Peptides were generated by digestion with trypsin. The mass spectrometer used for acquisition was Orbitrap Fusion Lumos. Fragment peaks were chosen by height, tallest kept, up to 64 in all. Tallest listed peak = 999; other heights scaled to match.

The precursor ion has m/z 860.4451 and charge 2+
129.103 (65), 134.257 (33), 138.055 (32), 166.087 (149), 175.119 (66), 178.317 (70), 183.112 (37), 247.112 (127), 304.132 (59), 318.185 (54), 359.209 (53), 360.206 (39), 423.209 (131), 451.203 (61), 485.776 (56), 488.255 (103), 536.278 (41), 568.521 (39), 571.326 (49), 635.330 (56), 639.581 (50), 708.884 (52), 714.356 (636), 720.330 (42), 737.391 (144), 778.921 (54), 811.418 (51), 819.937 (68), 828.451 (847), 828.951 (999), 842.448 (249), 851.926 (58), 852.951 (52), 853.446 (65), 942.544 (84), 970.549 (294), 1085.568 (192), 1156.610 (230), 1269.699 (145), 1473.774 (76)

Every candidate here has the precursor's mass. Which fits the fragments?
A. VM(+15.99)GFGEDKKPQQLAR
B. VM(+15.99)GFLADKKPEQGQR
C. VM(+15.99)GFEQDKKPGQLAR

VM(+15.99)GFLADKKPEQGQR, labeled B. b and y ions that find a matching peak: 8 for A, 17 for B and 8 for C.

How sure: 99%
Peak identities: y1 = 175.12, b2-CH4SO = 183.11, b2 = 247.11, b3 = 304.13, internal GFL = 318.19, y3 = 360.21, a4 = 423.21, b4 = 451.20, y8++ = 485.78, y4 = 488.26, b6-CH4SO = 571.33, b6 = 635.33, y12++ = 708.88, y6 = 714.36, y13++ = 737.39, precursor-CH4SO++ = 828.45, precursor-CH4SO++ M+1 = 828.95, y7 = 842.45, precursor-NH3++ = 851.93, b9-CH4SO = 942.54, y8 = 970.55, y9 = 1085.57, y10 = 1156.61, y11 = 1269.70, y13 = 1473.77